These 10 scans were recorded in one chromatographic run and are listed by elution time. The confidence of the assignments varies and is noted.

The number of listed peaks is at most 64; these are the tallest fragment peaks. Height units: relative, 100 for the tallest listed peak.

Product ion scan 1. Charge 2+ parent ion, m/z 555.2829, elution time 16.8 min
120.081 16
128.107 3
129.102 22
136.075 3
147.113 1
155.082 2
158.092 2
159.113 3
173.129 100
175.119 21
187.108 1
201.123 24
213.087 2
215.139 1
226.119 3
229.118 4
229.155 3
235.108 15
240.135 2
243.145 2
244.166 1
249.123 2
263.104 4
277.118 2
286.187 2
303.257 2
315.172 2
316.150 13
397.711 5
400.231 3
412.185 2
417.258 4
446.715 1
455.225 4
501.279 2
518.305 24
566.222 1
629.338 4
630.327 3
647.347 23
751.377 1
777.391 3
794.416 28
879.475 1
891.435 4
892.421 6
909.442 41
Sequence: ISDFTENKR (likely) or ISDFETNKR (long shot)
These differ by one swap of neighbours.
Fragment annotation for the leading candidate:
a2+: 173.129
y7+: 909.442
y6+: 794.416
b2+: 201.123
y5+: 647.347
y1+: 175.119
immonium F: 120.081
DF-CO internal: 235.108
b3+: 316.150
y7-NH3+: 892.421
y6++: 397.711
y3+: 417.258
y7++: 455.225
y7-H2O+: 891.435
DF internal: 263.104
y5-H2O+: 629.338
y6-NH3+: 777.391
y5-NH3+: 630.327
y3-NH3+: 400.231
y2-NH3+: 286.187
FT internal: 249.123
y5-H2O++: 315.172
y1-NH3+: 158.092
NK internal: 243.145
y7-NH3++: 446.715

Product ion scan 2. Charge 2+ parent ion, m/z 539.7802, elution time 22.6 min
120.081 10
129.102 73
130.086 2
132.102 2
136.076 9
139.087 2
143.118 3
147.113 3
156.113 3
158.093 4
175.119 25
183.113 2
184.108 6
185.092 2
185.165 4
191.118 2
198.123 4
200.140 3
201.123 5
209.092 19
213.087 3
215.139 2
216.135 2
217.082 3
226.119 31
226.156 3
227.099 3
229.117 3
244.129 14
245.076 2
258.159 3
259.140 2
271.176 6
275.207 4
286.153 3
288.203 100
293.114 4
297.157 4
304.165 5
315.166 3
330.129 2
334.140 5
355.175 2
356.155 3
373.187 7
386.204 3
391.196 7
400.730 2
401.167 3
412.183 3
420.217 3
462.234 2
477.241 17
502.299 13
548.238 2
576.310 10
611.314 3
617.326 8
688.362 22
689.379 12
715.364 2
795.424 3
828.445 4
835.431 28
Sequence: unknown

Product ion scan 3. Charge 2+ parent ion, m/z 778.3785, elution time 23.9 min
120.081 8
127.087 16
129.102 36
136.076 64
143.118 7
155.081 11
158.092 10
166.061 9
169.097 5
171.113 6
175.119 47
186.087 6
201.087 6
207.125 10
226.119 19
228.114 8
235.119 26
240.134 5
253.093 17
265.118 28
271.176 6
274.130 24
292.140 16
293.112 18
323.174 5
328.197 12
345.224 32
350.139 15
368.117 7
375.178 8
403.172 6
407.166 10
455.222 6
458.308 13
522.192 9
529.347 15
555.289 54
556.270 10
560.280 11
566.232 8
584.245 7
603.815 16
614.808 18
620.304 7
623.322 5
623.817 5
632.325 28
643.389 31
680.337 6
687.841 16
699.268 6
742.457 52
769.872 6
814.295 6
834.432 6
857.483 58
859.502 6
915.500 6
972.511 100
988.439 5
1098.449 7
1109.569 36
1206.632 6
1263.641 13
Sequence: no confident match

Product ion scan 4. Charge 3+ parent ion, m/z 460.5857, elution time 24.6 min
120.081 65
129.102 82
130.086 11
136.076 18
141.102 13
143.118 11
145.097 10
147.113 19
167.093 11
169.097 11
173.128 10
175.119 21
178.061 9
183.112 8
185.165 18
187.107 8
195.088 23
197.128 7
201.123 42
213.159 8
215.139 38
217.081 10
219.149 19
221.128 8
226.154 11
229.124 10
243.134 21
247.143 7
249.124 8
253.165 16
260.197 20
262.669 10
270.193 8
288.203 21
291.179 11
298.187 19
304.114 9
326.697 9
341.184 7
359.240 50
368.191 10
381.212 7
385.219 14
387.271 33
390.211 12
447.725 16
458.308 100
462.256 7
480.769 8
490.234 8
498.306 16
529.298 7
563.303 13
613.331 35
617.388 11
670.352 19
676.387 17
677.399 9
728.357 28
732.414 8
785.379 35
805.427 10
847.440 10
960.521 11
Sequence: SQQLRSFSSALR (likely) or ATFVLDDWKRK selected as M+1 (long shot)
More than one sequence is compatible with the scan.
Fragment annotation for the leading candidate:
immonium F: 120.081
y3+: 359.240
y1+: 175.119
y2+: 288.203
b7+: 847.440
y2-H2O+: 270.193
y8++: 462.256

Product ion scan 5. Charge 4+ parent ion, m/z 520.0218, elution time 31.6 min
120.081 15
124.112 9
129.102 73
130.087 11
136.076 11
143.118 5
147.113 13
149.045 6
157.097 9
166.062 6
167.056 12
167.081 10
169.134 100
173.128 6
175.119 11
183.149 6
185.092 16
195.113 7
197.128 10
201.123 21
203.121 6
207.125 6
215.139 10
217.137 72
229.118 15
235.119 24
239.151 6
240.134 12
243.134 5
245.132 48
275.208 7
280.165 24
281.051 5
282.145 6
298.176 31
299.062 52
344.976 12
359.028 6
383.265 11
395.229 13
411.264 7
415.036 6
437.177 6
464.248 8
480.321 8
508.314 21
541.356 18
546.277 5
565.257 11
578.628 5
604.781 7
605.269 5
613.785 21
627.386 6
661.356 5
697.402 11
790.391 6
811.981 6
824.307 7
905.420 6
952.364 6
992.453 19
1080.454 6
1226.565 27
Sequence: LMVPPSLIPHSDEEEQKK (near certain)
Modifications: none
Matched intensity: 46%
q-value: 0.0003
Fragment annotation:
y1-H2O+: 129.102
a2+: 217.137
b2+: 245.132
PSL internal: 298.176
y10+: 1226.565
PSL-H2O internal: 280.165
y10++: 613.785
PPSLI internal: 508.314
y8+: 992.453
y1+: 147.113
PPSL internal: 395.229
y1-NH3+: 130.087
y9++: 565.257
y10-H2O++: 604.781
y2+: 275.208
y6+: 790.391
PHSD internal: 437.177
PPS internal: 282.145
y7+: 905.420
y14+++: 546.277
y5+: 661.356
y15+++: 578.628
y10-NH3++: 605.269

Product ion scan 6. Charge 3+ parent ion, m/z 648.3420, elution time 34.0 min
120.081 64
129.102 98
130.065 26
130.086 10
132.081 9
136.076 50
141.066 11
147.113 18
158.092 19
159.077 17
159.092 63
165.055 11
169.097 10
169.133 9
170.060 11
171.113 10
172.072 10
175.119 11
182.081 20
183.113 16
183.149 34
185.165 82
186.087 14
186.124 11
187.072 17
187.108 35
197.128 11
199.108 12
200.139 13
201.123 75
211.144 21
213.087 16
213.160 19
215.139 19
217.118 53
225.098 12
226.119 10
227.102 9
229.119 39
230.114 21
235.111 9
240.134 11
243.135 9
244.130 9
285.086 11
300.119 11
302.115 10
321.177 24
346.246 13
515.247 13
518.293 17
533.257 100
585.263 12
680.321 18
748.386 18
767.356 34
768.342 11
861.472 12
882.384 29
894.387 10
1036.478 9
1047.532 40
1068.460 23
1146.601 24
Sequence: LVDANGNIVGELTEGDAKK (very likely)
Modifications: none
Matched intensity: 24%
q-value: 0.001
Fragment annotation:
y1-H2O+: 129.102
a2+: 185.165
y10+: 1047.532
y11+: 1146.601
b2+: 213.160
y7+: 748.386
y1+: 147.113
y5+: 518.293
y3+: 346.246
y8+: 861.472
y1-NH3+: 130.086

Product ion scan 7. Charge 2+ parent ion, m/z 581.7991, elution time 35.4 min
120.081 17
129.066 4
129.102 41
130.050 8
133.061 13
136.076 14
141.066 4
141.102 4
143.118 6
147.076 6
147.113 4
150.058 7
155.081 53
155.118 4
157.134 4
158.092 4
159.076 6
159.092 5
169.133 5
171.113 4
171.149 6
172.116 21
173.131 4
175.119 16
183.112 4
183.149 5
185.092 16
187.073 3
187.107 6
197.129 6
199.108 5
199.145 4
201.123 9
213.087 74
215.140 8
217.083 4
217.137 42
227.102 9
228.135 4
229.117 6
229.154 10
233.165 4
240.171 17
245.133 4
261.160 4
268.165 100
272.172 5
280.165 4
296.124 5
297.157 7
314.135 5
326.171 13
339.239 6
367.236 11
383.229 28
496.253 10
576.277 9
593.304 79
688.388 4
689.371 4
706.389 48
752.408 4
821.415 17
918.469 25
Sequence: MLPDLPGTYR (very likely)
Modifications: none
Matched intensity: 44%
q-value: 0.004
Fragment annotation:
LPG internal: 268.165
y5+: 593.304
y6+: 706.389
a2+: 217.137
y8+: 918.469
y7+: 821.415
y1+: 175.119
immonium Y: 136.076
LPD internal: 326.171
y4+: 496.253
y5-NH3+: 576.277
y5++: 297.157
b2+: 245.133
y1-NH3+: 158.092

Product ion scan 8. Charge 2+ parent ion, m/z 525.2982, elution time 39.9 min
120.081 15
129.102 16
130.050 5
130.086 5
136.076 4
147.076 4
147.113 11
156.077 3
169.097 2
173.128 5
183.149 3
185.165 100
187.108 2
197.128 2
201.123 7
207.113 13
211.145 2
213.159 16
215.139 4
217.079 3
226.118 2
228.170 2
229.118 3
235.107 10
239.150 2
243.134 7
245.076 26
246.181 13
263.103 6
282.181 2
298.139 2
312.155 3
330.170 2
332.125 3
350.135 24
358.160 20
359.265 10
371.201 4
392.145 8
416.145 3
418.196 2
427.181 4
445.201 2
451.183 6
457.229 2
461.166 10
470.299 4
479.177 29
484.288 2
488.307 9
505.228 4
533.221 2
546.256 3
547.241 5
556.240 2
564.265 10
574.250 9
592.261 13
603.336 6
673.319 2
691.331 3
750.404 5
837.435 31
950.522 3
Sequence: VISFDELVK (near certain)
Modifications: none
Matched intensity: 78%
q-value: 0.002
Fragment annotation:
a2+: 185.165
y7+: 837.435
SFDE internal: 479.177
DE internal: 245.076
SFD internal: 350.135
DEL internal: 358.160
b2+: 213.159
y1-H2O+: 129.102
immonium F: 120.081
y2+: 246.181
SF-CO internal: 207.113
y1+: 147.113
SF internal: 235.107
y3+: 359.265
y4+: 488.307
FDE internal: 392.145
EL internal: 243.134
IS internal: 201.123
FD internal: 263.103
y5+: 603.336
IS-CO internal: 173.128
y1-NH3+: 130.086
y6+: 750.404
FDEL internal: 505.228
EL-CO internal: 215.139
y4-H2O+: 470.299
y8+: 950.522
SFD-H2O internal: 332.125
b6+: 691.331
y2-H2O+: 228.170
b3-H2O+: 282.181
b6-H2O+: 673.319
DELV internal: 457.229

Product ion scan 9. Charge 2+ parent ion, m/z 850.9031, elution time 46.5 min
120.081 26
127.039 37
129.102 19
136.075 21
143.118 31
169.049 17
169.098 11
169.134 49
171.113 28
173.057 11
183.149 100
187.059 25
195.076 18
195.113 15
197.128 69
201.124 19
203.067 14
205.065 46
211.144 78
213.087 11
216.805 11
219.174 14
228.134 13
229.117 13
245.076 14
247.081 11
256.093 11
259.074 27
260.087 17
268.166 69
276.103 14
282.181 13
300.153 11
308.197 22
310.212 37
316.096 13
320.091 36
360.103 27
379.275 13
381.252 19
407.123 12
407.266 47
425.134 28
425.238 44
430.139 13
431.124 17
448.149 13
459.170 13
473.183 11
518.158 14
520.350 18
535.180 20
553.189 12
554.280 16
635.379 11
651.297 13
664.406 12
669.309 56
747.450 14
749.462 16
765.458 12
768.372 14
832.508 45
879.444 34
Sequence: AVPLPVIDEDVQM[+15.9949]GDS (very likely)
Modifications: oxidation on M13
Matched intensity: 16%
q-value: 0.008
Fragment annotation:
b3+: 268.166
a2+: 143.118
b2+: 171.113
y4+: 425.134
y5-H2O+: 535.180
b4+: 381.252
y3-H2O+: 260.087
y2-H2O+: 203.067
y5+: 553.189
y4-H2O+: 407.123

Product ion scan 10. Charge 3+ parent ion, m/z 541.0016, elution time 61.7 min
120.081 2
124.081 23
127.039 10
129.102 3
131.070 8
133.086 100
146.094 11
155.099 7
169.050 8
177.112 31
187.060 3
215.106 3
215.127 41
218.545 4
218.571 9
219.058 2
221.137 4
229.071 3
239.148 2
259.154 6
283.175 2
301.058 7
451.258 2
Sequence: unknown

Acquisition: Experimental condition: organism: Alternaria alternata; material: resting conidia. Peptides were produced with trypsin as the protease. The experiment used Q Exactive as its mass spectrometer.